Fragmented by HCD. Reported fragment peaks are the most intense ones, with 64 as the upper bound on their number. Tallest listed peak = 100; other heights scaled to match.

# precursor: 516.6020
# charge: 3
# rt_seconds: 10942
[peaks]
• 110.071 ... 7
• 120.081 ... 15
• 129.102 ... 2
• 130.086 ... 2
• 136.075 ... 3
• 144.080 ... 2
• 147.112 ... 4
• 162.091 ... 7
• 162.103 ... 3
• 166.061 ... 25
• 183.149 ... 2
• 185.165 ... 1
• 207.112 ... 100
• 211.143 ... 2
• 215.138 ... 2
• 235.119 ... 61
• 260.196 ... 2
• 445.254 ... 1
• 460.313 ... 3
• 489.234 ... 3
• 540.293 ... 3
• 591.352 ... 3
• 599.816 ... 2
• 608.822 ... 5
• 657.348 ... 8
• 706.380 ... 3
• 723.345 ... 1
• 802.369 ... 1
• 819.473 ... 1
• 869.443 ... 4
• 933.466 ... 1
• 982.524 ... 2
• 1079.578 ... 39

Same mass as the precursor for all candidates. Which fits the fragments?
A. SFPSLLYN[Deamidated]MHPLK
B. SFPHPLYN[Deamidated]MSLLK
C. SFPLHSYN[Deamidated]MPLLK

Candidate B. Series b and y, matched ions: 4 for A, 11 for B and 4 for C.

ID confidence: firm
Matched peaks: a2 at 207.112 | int. PH at 235.119 | y9 at 1079.578 | imm(F) at 120.081 | y11++ at 657.348 | imm(H) at 110.071 | y10++ at 608.822 | y1 at 147.112 | y7 at 869.443 | imm(Y) at 136.075 | y9++ at 540.293 | y5 at 591.352 | int. PLYN[Deamidated] at 489.234 | y4 at 460.313 | y6 at 706.380 | y10-H2O++ at 599.816 | y2 at 260.196 | int. PL-CO at 183.149 | y8 at 982.524 | y1-H2O at 129.102 | int. PL at 211.143 | y1-NH3 at 130.086 | int. PHPL at 445.254 | int. PHPLYN[Deamidated] at 723.345